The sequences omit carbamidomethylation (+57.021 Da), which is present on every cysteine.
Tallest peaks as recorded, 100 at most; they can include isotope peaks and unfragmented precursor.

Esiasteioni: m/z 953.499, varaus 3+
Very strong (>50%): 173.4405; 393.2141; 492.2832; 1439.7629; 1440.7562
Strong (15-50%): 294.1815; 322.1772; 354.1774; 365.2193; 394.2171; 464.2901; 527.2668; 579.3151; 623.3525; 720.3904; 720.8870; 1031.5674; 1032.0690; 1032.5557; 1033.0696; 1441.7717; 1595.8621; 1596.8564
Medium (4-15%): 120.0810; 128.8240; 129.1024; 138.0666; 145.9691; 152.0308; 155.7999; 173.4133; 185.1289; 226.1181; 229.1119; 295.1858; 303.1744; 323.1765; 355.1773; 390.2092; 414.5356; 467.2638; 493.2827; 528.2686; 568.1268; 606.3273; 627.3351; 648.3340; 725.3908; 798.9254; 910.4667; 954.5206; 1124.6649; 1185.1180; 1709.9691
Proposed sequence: [Gln->pyro-Glu]-QPIAVSSMPQQIGVPTSSLTQVVHSAGR
Assignment confidence: fairly confident, 90%
PTMs: cyclisation to pyroglutamate on the N-terminus | Theoretical neutral mass: 2857.4756 Da | Explained intensity: 75% | Bonds covered: 11 of 27 | Source protein: Serine/threonine-protein kinase WNK1 (Wnk1, P83741) | Residues: 1224-1251 | Protein's organism: Mus musculus | Observed mass: 2857.475 Da | Order taken from the database: Q1-I3, S7-M8, P9-I12, G13-V14, P15-Q21, A26-R28
Fragment assignments: y3 +AGR (303.1744); y4 +S (390.2092); y5 +H (527.2668); y7 +VV (725.3908); y14 (1439.7629); y14++ (720.3904); y16 +GV (1595.8621); y20++ (1031.5674); b3 +[Gln->pyro-Glu]-QPI (322.1772); b4 +A (393.2141); b5 +V (492.2832); b6 +S (579.3151); b7-H2O (648.3340); a3 (294.1815); a4 (365.2193); a5 (464.2901); int(IA) (185.1289); int(PQ) (226.1181); int(PQQ) (354.1774); int(PQQI) (467.2638); int(PQQIGV) (623.3525); a3 M+1 (295.1858); int(PQQ) M+1 (355.1773); b4 M+1 (394.2171); b5 M+1 (493.2827); y5 M+1 (528.2686); y14++ M+1 (720.8870); y20++ M+1 (1032.0690); y14 M+1 (1440.7562); y14 M+2 (1441.7717); y16 M+1 (1596.8564)

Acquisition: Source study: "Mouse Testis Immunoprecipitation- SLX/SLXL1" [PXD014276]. Sample: Mus musculus. Recorded for this sample: material: testis lysate; treatment: SLX/SLXL1 antibody immunoprecipitation. The digest was prepared with trypsin. These are HCD spectra.